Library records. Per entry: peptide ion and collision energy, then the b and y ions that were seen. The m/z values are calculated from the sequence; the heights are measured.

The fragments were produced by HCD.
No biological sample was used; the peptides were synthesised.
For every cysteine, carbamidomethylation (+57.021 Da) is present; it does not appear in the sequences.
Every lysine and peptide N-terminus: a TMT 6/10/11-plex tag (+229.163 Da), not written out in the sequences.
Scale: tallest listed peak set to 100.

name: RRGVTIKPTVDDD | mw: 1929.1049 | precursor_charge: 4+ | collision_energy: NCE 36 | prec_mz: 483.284
m/z	INTENSITY (%)	label
134.045	26	y1
249.072	21	y2
267.175	2	b5+++
271.690	2	b2++
304.870	1	b6+++
349.735	1	b4++
364.099	3	y3
423.956	100	b7+++
456.306	4	b8+++
456.801	1	b6++
489.989	62	b9+++
523.012	25	b10+++
561.354	87	b11+++
599.696	49	b12+++
635.430	2	b7++
661.268	2	y6
END

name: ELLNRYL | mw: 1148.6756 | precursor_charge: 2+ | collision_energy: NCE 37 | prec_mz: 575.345
m/z	INTENSITY (%)	label
132.102	19	y1
295.165	23	y2
359.213	51	b1
428.266	100	b5++
451.266	5	y3
472.297	74	b2
509.798	30	b6++
565.309	11	y4
585.381	72	b3
678.393	16	y5
699.424	29	b4
791.477	33	y6
END

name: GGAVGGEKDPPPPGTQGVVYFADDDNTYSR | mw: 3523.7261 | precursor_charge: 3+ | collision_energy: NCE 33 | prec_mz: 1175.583
m/z	INTENSITY (%)	label
175.119	1	y1
415.250	1	b3
514.319	2	b4
557.835	2	b8++
615.348	100	b9++
640.305	4	y5
663.875	8	b10++
712.401	7	b11++
755.332	3	y6
757.404	1	b7
760.927	1	b12++
870.359	3	y7
981.028	1	b17++
1030.562	2	b18++
1051.477	3	y19++
1056.423	1	y9
1080.097	1	b19++
1100.003	2	y20++
1148.529	3	y21++
1203.491	1	y10
1229.689	9	b9
1366.555	1	y11
END

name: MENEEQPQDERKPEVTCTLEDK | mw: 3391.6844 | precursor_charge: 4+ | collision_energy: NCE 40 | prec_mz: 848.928
m/z	INTENSITY (%)	label
361.211	29	b1
376.276	100	y1
490.253	30	b2
491.303	41	y2
604.296	32	b3
620.345	48	y3
645.364	4	y12+++
658.331	3	b12+++
688.378	20	y13+++
726.721	1	y14+++
733.697	20	b14+++
766.719	2	b15+++
769.407	1	y15+++
800.402	4	b16+++
801.758	6	y16+++
808.365	6	b11++
834.477	12	y5
853.745	4	b17+++
862.381	57	b5
887.428	5	b18+++
889.492	5	y11++
925.123	2	b19+++
968.487	4	y20+++
990.440	43	b6
994.508	14	y6
1006.479	5	b21+++
1011.501	3	y21+++
1032.064	5	y13++
1035.520	1	b13++
1095.555	13	y7
1100.041	7	b14++
1149.575	3	b15++
1194.624	8	y8
1202.133	6	y16++
1215.551	3	b8
1330.578	19	b9
1420.719	8	y10
1459.621	3	b10
END

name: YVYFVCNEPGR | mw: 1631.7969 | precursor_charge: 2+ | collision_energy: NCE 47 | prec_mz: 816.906
m/z	INTENSITY (%)	label
175.119	55	y1
232.140	5	y2
329.193	84	y3
393.234	100	b1
458.236	3	y4
492.302	60	b2
572.279	4	y5
655.365	55	b3
732.309	2	y6
802.434	23	b4
831.378	3	y7
901.502	4	b5
978.446	2	y8
1141.510	2	y9
1240.578	2	y10
END

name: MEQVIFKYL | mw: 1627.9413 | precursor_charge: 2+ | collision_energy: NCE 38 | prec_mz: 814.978
m/z	INTENSITY (%)	label
295.165	1	y2
361.211	50	b1
490.253	67	b2
618.312	83	b3
652.423	41	y3
667.899	86	b7++
717.380	100	b4
749.431	35	b8++
799.492	65	y4
830.464	76	b5
912.576	43	y5
977.533	34	b6
1011.644	19	y6
1139.703	18	y7
1268.745	18	y8
END

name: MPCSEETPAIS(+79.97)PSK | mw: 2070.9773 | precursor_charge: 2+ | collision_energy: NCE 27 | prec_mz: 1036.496
m/z	INTENSITY (%)	label
361.211	50	b1
376.276	19	y1
463.308	3	y2
560.361	100	y3
618.294	4	b3
727.359	11	y4
834.369	6	b5
856.394	9	y13++
963.411	12	b6
1008.533	16	y7
1064.459	22	b7
1232.549	5	b9
1345.633	4	b10
END

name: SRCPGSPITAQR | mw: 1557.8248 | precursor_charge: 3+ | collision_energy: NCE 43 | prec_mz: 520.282
m/z	INTENSITY (%)	label
175.119	100	y1
237.155	49	b2++
303.178	75	y2
317.171	16	b3++
317.202	5	b1
343.203	14	y6++
365.697	3	b4++
374.215	24	y3
394.208	23	b5++
437.724	69	b6++
463.756	3	y9++
473.303	18	b2
475.262	93	y4
486.250	26	b7++
542.792	50	b8++
588.346	52	y5
593.316	48	b9++
621.822	3	y11++
628.835	17	b10++
685.399	97	y6
692.864	19	b11++
772.431	25	y7
787.408	4	b5
829.453	29	y8
874.440	9	b6
926.505	43	y9
1086.536	9	y10
END

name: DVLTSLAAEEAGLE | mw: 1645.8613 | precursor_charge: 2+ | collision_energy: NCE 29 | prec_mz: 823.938
m/z	INTENSITY (%)	label
148.060	19	y1
261.145	29	y2
318.166	8	y3
345.197	8	b1
389.203	15	y4
518.246	6	y5
557.350	18	b3
658.397	16	b4
745.429	24	b5
858.513	58	b6
929.551	100	b7
1000.588	64	b8
1129.630	40	b9
1258.673	26	b10
1329.710	15	b11
1386.731	21	b12
END